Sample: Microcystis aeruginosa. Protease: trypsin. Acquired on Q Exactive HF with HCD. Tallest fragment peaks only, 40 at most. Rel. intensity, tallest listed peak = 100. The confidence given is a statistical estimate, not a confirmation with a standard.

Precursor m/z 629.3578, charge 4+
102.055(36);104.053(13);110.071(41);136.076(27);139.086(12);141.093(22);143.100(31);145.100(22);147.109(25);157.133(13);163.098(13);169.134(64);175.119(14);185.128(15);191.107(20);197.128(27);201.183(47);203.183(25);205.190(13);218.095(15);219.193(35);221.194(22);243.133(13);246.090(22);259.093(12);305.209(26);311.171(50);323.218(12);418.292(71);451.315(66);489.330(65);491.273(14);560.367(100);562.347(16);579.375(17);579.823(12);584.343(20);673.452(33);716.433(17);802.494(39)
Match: [iTRAQ8plex]-LAALEPVNMLALEEHQK[iTRAQ8plex], 99%
Monoisotopic mass: 2513.4137 Da
Precursor error: -4.6 ppm
Backbone bonds with an ion: 9 of 16
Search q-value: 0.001
Protein's organism: Microcystis aeruginosa
Precursor neutral mass: 2513.402 Da
Residues the ladder does not order: P6-L10, A11-E14
Annotated peaks: Imm-E 102.055, Imm-M 104.053, Imm-H 110.071, internal AL-CO 157.133, internal PV-CO 169.134, internal AL 185.128, internal PV 197.128, internal NM-CO 218.095, internal LE 243.133, internal NM 246.090, internal EE 259.093, cleaved tag 305.209, internal PVN 311.171, b1 418.292, y1 451.315, b2 489.330, b3 560.367, y2-NH3 562.347, y2 579.375, y7²⁺ 579.823, b4 673.452, y3 716.433, b5 802.494